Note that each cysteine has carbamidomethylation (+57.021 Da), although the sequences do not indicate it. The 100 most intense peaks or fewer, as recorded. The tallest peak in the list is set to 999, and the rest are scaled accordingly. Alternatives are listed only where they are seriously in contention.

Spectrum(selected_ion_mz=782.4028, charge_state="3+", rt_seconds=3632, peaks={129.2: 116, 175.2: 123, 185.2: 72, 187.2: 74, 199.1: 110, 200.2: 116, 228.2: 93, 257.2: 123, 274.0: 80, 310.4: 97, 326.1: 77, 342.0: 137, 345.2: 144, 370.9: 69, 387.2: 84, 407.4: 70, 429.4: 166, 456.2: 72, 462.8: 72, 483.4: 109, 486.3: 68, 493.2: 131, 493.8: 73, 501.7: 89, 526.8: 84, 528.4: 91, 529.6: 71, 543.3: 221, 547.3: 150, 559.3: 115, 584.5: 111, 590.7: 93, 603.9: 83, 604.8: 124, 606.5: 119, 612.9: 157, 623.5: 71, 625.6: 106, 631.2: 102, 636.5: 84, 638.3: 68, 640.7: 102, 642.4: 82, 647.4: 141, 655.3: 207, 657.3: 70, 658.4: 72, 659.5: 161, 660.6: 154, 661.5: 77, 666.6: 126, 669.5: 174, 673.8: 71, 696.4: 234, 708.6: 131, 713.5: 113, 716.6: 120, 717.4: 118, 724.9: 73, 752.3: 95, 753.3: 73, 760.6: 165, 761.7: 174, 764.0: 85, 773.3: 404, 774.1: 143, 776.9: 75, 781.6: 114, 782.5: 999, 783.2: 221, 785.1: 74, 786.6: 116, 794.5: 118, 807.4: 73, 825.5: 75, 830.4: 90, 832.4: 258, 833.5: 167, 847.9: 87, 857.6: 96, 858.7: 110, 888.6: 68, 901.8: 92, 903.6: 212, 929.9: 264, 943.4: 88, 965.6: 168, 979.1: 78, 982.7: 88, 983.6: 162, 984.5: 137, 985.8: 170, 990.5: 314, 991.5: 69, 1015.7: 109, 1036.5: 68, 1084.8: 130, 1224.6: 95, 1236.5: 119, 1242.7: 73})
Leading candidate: KVTASDAIAQVGTISAN[Deamidated]GDAEIGR
Assignment confidence: 0.98
Chemical formula: C97H165N29O38
Calculated mass: 2344.1870 Da
Precursor error: -0.2 ppm
Cleavages seen: 12 of 23
Measured neutral mass: 2344.187 Da
Order not shown by the fragments: K1-V2, T3-S5, D6-I8, G12-T13, N17-E21, I22-G23
Fragment assignments: 175.2 = y1; 228.2 = b2; 345.2 = y3; 429.4 = b9²⁺; 528.4 = y5-NH3; 584.5 = b6-H2O; 642.4 = y6-H2O; 776.9 = precursor-H2O³⁺; 786.6 = b8; 832.4 = y8; 833.5 = y8 isotope; 857.6 = b9; 903.6 = y9; 929.9 = y19²⁺; 985.8 = b10; 990.5 = y10; 991.5 = y10 isotope; 1084.8 = b11; 1242.7 = b13

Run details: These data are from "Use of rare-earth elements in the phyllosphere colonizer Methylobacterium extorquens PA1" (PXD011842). The specimen is from Methylorubrum extorquens PA1. Enzyme used for proteolysis: trypsin. Fragmentation was carried out by HCD, with Orbitrap Fusion as the instrument. The fragment scans are low resolution (about ±0.5 m/z).